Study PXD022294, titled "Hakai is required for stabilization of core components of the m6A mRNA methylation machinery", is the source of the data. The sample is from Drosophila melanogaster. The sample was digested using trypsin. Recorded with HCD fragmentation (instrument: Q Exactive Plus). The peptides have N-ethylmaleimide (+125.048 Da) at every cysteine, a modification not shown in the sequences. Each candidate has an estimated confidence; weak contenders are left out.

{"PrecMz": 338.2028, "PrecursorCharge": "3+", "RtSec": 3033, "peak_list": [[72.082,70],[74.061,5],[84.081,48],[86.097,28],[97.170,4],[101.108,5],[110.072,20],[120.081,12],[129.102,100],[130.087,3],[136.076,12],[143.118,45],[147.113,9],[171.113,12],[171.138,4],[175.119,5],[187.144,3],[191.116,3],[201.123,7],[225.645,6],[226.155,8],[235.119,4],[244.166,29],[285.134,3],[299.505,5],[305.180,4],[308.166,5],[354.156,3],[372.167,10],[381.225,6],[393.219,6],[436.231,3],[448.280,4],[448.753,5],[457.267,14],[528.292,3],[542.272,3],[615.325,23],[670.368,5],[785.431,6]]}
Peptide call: VKGLSFHPK
Confidence: 0.99
Modified residues: none
Molecular formula: C48H77N13O11
Share of listed intensity explained: 90%
Bond coverage: 7 of 8
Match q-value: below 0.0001
Protein: Coatomer subunit alpha (alphaCOP, O77285)
Position in protein: 12-20
Protein's organism: Drosophila melanogaster
Observed mass: 1011.587 Da
Ion assignments: y1 +K 147.113; y1^2 74.061; y2 +P 244.166; y3 +H 381.225; y3^2 191.116; y4 +F 528.292; y5 +S 615.325; y5^2 308.166; y7 +GL 785.431; y7^2 393.219; y8^2 +K 457.267; y8^3 305.180; y1-18 129.102; y1-17 130.087; y2-18 226.155; y8-17^2 448.753; internal-GL-28 143.118; internal-GL 171.113; internal-LS 201.123; internal-HP 235.119; internal-FH 285.134; internal-SFH-18 354.156; internal-SFH 372.167; Imm-V 72.082; Imm-K-17 84.081; Imm-L/I 86.097; Imm-K 101.108; Imm-H 110.072; Imm-F 120.081